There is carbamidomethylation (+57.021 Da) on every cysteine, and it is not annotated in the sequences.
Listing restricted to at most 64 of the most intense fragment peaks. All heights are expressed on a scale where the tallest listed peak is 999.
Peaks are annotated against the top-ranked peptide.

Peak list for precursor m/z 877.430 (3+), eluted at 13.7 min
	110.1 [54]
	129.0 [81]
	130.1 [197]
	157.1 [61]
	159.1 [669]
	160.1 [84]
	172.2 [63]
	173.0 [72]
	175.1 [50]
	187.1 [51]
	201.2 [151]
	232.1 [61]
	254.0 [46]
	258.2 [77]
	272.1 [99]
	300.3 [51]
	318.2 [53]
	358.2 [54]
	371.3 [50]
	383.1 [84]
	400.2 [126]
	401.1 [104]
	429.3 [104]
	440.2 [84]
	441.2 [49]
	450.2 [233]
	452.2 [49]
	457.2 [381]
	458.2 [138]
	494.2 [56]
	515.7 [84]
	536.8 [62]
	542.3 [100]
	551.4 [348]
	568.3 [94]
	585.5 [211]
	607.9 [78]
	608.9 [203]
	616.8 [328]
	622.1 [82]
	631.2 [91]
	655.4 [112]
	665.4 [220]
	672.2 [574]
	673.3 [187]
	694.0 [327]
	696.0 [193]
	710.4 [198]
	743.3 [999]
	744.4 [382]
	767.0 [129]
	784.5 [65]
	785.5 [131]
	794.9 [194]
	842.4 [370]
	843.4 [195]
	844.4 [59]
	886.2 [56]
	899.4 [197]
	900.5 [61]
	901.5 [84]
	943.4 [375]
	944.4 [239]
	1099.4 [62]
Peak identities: 175.1 y1, 232.1 y2, 400.2 y4, 457.2 y5, 672.2 y7, 743.3 y8, 842.4 y9, 943.4 y10, 1099.4 y12, 631.2 b6, 429.3 b8^2, 551.4 b10^2, 616.8 b11^2, 794.9 b14^2, 157.1 y1-H2O, 383.1 y4-NH3, 440.2 y5-NH3, 568.3 y6-NH3, 272.1 a3, 110.1 immonium H, 159.1 immonium W, 458.2 y5 isotope, 673.3 y7 isotope, 843.4 y9 isotope
Peptide call: SDPGHHIIEDMWLGVTVASQGPAGR
Confidence in the match: 99%
PTMs: none; Formula: C114H176N34O36S; Intensity explained: 54%; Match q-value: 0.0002; Observed mass: 2629.268 Da

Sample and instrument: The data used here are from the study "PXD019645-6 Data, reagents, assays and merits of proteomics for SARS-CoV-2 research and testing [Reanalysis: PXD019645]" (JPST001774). The peptides come from proteins digested with trypsin. MS instrument: Orbitrap Fusion Lumos. Expect fragment mass errors of up to 0.5 m/z.